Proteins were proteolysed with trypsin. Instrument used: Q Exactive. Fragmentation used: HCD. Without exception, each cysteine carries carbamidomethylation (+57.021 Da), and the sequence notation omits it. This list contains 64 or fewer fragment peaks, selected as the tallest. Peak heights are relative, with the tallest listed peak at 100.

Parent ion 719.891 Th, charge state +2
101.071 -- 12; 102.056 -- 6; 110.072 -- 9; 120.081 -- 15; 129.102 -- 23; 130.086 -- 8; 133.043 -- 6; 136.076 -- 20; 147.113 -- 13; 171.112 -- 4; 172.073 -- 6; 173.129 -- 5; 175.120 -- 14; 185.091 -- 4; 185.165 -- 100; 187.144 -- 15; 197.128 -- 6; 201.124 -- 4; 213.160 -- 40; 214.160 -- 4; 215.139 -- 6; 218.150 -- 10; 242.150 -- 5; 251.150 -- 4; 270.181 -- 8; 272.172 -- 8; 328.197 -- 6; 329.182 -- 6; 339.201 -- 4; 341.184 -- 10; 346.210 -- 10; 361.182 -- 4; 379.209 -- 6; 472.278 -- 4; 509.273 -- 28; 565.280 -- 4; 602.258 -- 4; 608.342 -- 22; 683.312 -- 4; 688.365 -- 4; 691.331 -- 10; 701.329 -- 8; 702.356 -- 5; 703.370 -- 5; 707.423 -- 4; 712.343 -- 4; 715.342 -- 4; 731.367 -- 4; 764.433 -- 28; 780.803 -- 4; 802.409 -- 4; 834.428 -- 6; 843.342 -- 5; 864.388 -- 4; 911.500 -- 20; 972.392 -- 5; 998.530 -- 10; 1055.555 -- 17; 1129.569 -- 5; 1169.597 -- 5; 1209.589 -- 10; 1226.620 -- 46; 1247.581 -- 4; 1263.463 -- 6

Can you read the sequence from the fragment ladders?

The neutral mass calculated from the precursor m/z 719.891 and charge 2+ is 1437.767 Da.

Starting from water plus a proton (19.018), the y series reads from the C-terminus:
y1 147.113: +128.095 = K
y2 218.150: +71.037 = A
y3 346.210: +128.060 = Q
y4 509.273: +163.063 = Y
y5 608.342: +99.069 = V
y? 764.433: +156.091 = a gap, perhaps R, or G + V
y? 911.500: +147.067 = F
y? 998.530: +87.030 = S
y? 1055.555: +57.025 = G
y? 1169.597: +114.042 = N
y? 1226.620: +57.023 = G
Delta mass, final y ion to intact peptide (MH+): 212.15 = a gap, perhaps L/I + V

Series: b; read from: N-terminus; start: a proton (1.007):
b2 213.160: +212.153 = a gap, perhaps L/I + V
b3 270.181: +57.021 = G

The steps fix <gap 212.153>GNGSF<gap 156.091>VYQAK, where a mass stands for residues that they leave open.

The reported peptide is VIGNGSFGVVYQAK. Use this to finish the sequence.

212.153 = VI (calculated 212.152)
156.091 = GV (calculated 156.090)
Total: 1437.762 Da calculated, 1437.767 Da from the precursor.

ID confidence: firm, 99%
Fragment assignments:
101.071 → immonium Q
120.081 → immonium F
129.102 → y1-H2O
130.086 → y1-NH3
136.076 → immonium Y
147.113 → y1
171.112 → int(IG)
172.073 → int(GN)
185.165 → a2
201.124 → y2-NH3
213.160 → b2
218.150 → y2
270.181 → b3
328.197 → y3-H2O
329.182 → y3-NH3
346.210 → y3
509.273 → y4
608.342 → y5
715.342 → b8-NH3
764.433 → y7
911.500 → y8
998.530 → y9
1055.555 → y10
1169.597 → y11
1209.589 → y12-NH3
1226.620 → y12